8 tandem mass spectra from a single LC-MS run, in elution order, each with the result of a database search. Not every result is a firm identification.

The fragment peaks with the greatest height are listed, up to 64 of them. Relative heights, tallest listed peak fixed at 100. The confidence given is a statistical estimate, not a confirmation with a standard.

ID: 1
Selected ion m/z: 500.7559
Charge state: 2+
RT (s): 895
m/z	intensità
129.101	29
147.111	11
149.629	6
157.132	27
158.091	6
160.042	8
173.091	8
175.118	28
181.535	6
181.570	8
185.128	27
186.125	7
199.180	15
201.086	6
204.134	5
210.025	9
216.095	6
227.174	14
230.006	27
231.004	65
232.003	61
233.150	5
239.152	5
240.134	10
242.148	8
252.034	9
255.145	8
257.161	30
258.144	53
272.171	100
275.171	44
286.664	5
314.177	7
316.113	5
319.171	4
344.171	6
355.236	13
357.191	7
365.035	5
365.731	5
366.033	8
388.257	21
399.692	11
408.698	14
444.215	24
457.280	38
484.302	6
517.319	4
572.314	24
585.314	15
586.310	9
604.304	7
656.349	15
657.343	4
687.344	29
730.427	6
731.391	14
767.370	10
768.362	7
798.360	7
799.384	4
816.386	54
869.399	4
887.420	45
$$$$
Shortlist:
1. IAEDDGKPR, 99%
Calculated monoisotopic mass: 999.4985 Da
Bonds covered: 7 of 8
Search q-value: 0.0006
From protein: Dystroglycan 1 (DAG1, Q14118)
Position in protein: 681-689
Organism: Homo sapiens
Order not shown by the fragments: G6-K7
Interpreted peaks: 157.132 = a2 | 158.091 = y1-17 | 173.091 = internal-AE-28 | 175.118 = y1 | 185.128 = b2 | 186.125 = internal-GK | 201.086 = internal-AE | 255.145 = y2-17 | 272.171 = y2 | 286.664 = y5^2 | 314.177 = b3 | 316.113 = internal-AED | 344.171 = y6^2 | 399.692 = y7-18^2 | 408.698 = y7^2 | 444.215 = y8^2 | 457.280 = y4 | 572.314 = y5 | 687.344 = y6 | 798.360 = y7-18 | 816.386 = y7 | 869.399 = y8-18 | 887.420 = y8

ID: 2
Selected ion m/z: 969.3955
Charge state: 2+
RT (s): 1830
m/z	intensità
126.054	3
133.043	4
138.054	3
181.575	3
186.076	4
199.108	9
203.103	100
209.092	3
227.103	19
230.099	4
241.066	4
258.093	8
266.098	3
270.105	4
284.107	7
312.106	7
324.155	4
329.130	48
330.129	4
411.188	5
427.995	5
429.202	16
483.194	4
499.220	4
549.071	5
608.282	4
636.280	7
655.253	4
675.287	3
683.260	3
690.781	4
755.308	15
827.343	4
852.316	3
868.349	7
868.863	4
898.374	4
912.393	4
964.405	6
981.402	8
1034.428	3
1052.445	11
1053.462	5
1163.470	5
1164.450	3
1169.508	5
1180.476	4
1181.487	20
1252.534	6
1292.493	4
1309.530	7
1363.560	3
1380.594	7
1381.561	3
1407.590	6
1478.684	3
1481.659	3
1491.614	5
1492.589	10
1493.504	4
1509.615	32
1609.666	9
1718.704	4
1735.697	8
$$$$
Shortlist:
1. C[Carbamidomethyl]PAPGDTQHSEEAEPEPS, 99%
Calculated monoisotopic mass: 1936.7745 Da
Bonds covered: 10 of 17
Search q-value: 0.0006
From protein: Mucin-5AC (MUC5AC, P98088)
Position in protein: 5619-5636
Organism: Homo sapiens
Peptide ends: one end was not made by the enzyme
Order not shown by the fragments: C1-P2, P4-G5, D6-Q8, S10-E11, P15-E16, P17-S18
Interpreted peaks: 133.043 = a1 | 199.108 = internal-EP-28 | 203.103 = y2 | 209.092 = internal-EP-18 | 227.103 = internal-EP | 230.099 = a2 | 258.093 = b2 | 324.155 = internal-PEP | 329.130 = b3 | 330.129 = internal-EEA | 411.188 = y4-18 | 429.202 = y4 | 483.194 = b5 | 499.220 = internal-PGDTQ | 636.280 = internal-PGDTQH | 655.253 = b12^2 | 690.781 = b13^2 | 755.308 = b14^2 | 827.343 = b8 | 868.349 = b16^2 | 964.405 = b9 | 1163.470 = b11-17 | 1180.476 = b11 | 1292.493 = b12-17 | 1309.530 = b12 | 1491.614 = b14-18 | 1492.589 = b14-17 | 1509.615 = b14 | 1609.666 = y15 | 1718.704 = b16-17 | 1735.697 = b16

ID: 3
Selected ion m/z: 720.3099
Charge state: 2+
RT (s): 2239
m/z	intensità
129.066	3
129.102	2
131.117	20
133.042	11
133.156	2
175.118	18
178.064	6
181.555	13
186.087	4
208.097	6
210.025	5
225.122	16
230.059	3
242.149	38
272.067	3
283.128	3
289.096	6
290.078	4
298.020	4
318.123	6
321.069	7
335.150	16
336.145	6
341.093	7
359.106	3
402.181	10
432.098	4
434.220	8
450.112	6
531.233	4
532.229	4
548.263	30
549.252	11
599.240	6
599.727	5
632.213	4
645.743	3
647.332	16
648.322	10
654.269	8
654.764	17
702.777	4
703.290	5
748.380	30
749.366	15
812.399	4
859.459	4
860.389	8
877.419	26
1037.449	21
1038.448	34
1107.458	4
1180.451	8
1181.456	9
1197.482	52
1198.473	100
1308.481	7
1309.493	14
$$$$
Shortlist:
1. IQC[Carbamidomethyl]C[Carbamidomethyl]ETVNVC[Carbamidomethyl]R selected as M+1, 75%
Interpreted peaks: 133.042 = C(cam) immonium | 175.118 = y1 | 225.122 = b2-17 | 242.149 = b2 | 289.096 = internal-QC[Carbamidomethyl] | 318.123 = y2-17 | 321.069 = internal-C[Carbamidomethyl]C[Carbamidomethyl] | 335.150 = y2 | 402.181 = b3 | 432.098 = internal-C[Carbamidomethyl]C[Carbamidomethyl]E-18 | 434.220 = y3 | 450.112 = internal-C[Carbamidomethyl]C[Carbamidomethyl]E | 531.233 = y4-17 | 548.263 = y4 | 599.240 = y9^2 | 647.332 = y5 | 654.269 = y10-18^2 | 654.764 = y10-17^2 | 748.380 = y6 | 860.389 = y7-17 | 877.419 = y7 | 1037.449 = y8 | 1038.448 = y8 M+1 | 1180.451 = y9-17 | 1181.456 = y9-17 M+1 | 1197.482 = y9

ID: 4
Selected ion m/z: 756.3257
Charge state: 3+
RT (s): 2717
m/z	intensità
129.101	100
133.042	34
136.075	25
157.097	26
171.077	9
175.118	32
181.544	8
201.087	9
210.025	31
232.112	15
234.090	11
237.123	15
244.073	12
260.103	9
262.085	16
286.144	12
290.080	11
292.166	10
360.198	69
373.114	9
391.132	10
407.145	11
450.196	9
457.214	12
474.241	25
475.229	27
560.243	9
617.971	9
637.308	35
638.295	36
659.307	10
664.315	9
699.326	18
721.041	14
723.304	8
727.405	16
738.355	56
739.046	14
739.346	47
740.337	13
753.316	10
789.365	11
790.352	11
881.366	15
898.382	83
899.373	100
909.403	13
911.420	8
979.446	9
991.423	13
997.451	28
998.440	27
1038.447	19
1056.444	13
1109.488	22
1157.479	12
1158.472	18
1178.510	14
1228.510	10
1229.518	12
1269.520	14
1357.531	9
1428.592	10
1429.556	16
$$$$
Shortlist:
1. GVEC[Carbamidomethyl]TYKAEAC[Carbamidomethyl]VC[Carbamidomethyl]TYN[Deamidated]GQR, 85%
2. GVEC[Carbamidomethyl]TYKAEAC[Carbamidomethyl]VC[Carbamidomethyl]TYNGQR selected as M+1, 5%
A deamidated peptide is hard to tell from a heavier isotope of the unmodified one.
Calculated monoisotopic mass: 2265.9453 Da
Bonds covered: 13 of 18
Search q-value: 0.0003
From protein: Mucin-5AC (MUC5AC, P98088)
Position in protein: 1265-1283
Organism: Homo sapiens
Order not shown by the fragments: G1-V2, C4-K7, G17-Q18
Interpreted peaks under the best match: 129.101 = a2 | 133.042 = C(cam) immonium | 136.075 = Y immonium | 157.097 = b2 | 175.118 = y1 | 201.087 = internal-AE | 234.090 = internal-C[Carbamidomethyl]T-28 | 262.085 = internal-C[Carbamidomethyl]T | 286.144 = b3 | 290.080 = internal-EC[Carbamidomethyl] | 292.166 = internal-YK | 360.198 = y3 | 391.132 = internal-EC[Carbamidomethyl]T | 450.196 = y7^2 | 457.214 = y4-18 | 475.229 = y4 | 638.295 = y5 | 739.346 = y6 | 881.366 = y7-18 | 899.373 = y7 | 909.403 = b8 | 991.423 = y16^2 | 998.440 = y8 | 1038.447 = b9 | 1109.488 = b10 | 1158.472 = y9 | 1229.518 = y10 | 1269.520 = b11 | 1429.556 = y12

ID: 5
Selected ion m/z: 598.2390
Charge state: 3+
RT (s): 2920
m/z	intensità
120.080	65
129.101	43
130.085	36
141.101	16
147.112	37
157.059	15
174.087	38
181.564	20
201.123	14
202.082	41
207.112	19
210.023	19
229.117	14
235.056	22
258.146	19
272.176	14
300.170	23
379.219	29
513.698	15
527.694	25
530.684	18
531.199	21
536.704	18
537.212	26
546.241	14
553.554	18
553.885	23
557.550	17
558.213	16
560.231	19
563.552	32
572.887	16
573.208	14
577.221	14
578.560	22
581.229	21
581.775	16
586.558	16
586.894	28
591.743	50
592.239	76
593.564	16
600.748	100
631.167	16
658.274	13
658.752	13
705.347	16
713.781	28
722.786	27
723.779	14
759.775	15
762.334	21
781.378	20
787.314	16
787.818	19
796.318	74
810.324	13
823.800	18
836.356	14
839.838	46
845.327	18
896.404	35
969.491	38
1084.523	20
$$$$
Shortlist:
1. NSFEDPC[Carbamidomethyl]SLSVENEK with a calcium ion in place of two protons (+37.947 Da) (unlocalised), 40%
Interpreted peaks: 120.080 = F immonium | 129.101 = y1-18 | 130.085 = y1-17 | 147.112 = y1 | 174.087 = a2 | 202.082 = b2 | 258.146 = y2-18 | 581.775 = y10^2 | 592.239 = p-18^3 | 631.167 = b5 | 705.347 = y6 | 713.781 = y12-18^2 | 722.786 = y12^2 | 787.314 = y13-18^2 | 787.818 = y13-17^2 | 796.318 = y13^2 | 839.838 = y14^2

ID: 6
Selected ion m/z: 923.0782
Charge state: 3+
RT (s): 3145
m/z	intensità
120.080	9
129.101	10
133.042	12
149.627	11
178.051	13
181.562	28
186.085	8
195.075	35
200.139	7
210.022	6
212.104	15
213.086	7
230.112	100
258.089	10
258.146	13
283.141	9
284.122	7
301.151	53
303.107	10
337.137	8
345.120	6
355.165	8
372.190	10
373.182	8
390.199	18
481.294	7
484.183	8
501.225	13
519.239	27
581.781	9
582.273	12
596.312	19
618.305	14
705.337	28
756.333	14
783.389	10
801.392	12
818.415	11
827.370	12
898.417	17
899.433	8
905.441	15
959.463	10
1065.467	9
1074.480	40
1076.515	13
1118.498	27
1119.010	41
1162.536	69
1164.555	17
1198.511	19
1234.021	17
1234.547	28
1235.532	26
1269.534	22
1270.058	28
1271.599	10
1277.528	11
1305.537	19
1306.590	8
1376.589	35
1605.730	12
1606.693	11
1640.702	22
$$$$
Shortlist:
1. TQAAC[Carbamidomethyl]PNIRN[Deamidated]SFEDPC[Carbamidomethyl]SLSVENEK, 55%
2. TQAAC[Carbamidomethyl]PN[Deamidated]IRNSFEDPC[Carbamidomethyl]SLSVENEK, 30%
From protein: Mucin-5AC (MUC5AC, P98088)
Position in protein: 602-625
Organism: Homo sapiens
Interpreted peaks under the best match: 120.080 = F immonium | 129.101 = y1-18 | 133.042 = C(cam) immonium | 212.104 = b2-18 | 213.086 = b2-17 | 230.112 = b2 | 258.089 = internal-C[Carbamidomethyl]P | 258.146 = y2-18 | 283.141 = b3-18 | 284.122 = b3-17 | 301.151 = b3 | 345.120 = internal-PC[Carbamidomethyl]S | 355.165 = b4-17 | 372.190 = b4 | 390.199 = y3 | 501.225 = y4-18 | 519.239 = y4 | 581.781 = y10^2 | 596.312 = internal-PNIRN[Deamidated] | 618.305 = y5 | 705.337 = y6 | 801.392 = y7-17 | 818.415 = y7 | 905.441 = y8 | 1065.467 = y9 | 1118.498 = y19^2 | 1162.536 = y10 | 1198.511 = y20^2 | 1234.021 = y21^2 | 1269.534 = y22^2 | 1640.702 = y14

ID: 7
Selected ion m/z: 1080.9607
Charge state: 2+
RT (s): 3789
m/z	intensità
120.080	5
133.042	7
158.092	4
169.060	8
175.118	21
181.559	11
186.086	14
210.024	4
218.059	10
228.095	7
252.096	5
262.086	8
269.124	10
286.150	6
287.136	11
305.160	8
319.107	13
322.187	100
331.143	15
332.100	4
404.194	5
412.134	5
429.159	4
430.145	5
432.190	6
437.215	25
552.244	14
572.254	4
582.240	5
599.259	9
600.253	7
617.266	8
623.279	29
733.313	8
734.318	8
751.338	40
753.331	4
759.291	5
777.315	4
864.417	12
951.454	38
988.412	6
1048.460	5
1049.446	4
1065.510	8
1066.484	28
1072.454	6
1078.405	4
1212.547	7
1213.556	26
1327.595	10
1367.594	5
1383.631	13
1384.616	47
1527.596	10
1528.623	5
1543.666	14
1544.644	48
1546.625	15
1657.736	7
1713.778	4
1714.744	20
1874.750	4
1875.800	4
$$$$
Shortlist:
1. GQTC[Carbamidomethyl]GLC[Carbamidomethyl]GNFN[Deamidated]SIQADDFR, 99%
Calculated monoisotopic mass: 2159.9001 Da
Bonds covered: 17 of 18
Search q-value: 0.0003
From protein: Mucin-5AC (MUC5AC, P98088)
Position in protein: 565-583
Organism: Homo sapiens
Order not shown by the fragments: G1-Q2
Interpreted peaks: 120.080 = F immonium | 133.042 = C(cam) immonium | 158.092 = a2 | 169.060 = b2-17 | 175.118 = y1 | 186.086 = b2 | 218.059 = internal-C[Carbamidomethyl]G | 262.086 = internal-TC[Carbamidomethyl] | 269.124 = b3-18 | 287.136 = b3 | 305.160 = y2-17 | 319.107 = internal-TC[Carbamidomethyl]G | 322.187 = y2 | 331.143 = internal-C[Carbamidomethyl]GL | 332.100 = internal-C[Carbamidomethyl]GN | 429.159 = b4-18 | 430.145 = b4-17 | 432.190 = internal-TC[Carbamidomethyl]GL | 437.215 = y3 | 552.244 = y4 | 599.259 = b6-18 | 600.253 = b6-17 | 617.266 = b6 | 623.279 = y5 | 733.313 = y6-18 | 734.318 = y6-17 | 751.338 = y6 | 759.291 = b7-18 | 777.315 = b7 | 864.417 = y7 | 951.454 = y8 | 988.412 = y17^2 | 1048.460 = y9-18 | 1049.446 = y9-17 | 1066.484 = y9 | 1072.454 = p-17^2 | 1078.405 = b10-17 | 1213.556 = y10 | 1327.595 = y11 | 1367.594 = y12-17 | 1384.616 = y12 | 1527.596 = y13-17 | 1544.644 = y13 | 1657.736 = y14 | 1714.744 = y15 | 1874.750 = y16

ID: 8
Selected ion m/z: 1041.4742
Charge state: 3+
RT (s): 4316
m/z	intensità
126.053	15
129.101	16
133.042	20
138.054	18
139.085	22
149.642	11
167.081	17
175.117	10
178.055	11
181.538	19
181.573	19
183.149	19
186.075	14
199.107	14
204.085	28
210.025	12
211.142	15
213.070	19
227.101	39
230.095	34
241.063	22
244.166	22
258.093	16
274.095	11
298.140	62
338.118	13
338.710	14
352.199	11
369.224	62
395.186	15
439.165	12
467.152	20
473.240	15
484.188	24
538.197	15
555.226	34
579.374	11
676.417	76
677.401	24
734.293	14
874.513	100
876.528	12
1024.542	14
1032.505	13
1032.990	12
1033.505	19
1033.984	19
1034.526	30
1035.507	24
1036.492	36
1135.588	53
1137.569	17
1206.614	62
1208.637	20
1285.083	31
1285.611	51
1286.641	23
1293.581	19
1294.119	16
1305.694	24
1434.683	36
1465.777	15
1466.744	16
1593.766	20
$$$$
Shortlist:
1. C[Pyro-carbamidomethyl]PPEAPIFDEDKM[Oxidation]QC[Carbamidomethyl]VATC[Carbamidomethyl]PTPPLPPR, 70%
2. C[Pyro-carbamidomethyl]PPEAP[Oxidation]IFDEDKMQC[Carbamidomethyl]VATC[Carbamidomethyl]PTPPLPPR, 5%
The site of the modification is ambiguous.
Interpreted peaks under the best match: 133.042 = C(cam) immonium | 175.117 = y1 | 213.070 = a2 | 241.063 = b2 | 298.140 = internal-PEA | 338.118 = b3 | 338.710 = y6^2 | 352.199 = y3-17 | 369.224 = y3 | 439.165 = a4 | 467.152 = b4 | 473.240 = internal-PIFD | 538.197 = b5 | 676.417 = y6 | 874.513 = y8 | 1034.526 = y9 | 1135.588 = y10 | 1206.614 = y11 | 1305.694 = y12 | 1593.766 = y14

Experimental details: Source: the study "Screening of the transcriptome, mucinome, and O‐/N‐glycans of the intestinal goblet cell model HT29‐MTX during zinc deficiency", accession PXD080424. The sample comes from Homo sapiens. Digestion protease: trypsin. MS/MS on Orbitrap Eclipse, fragmentation by HCD.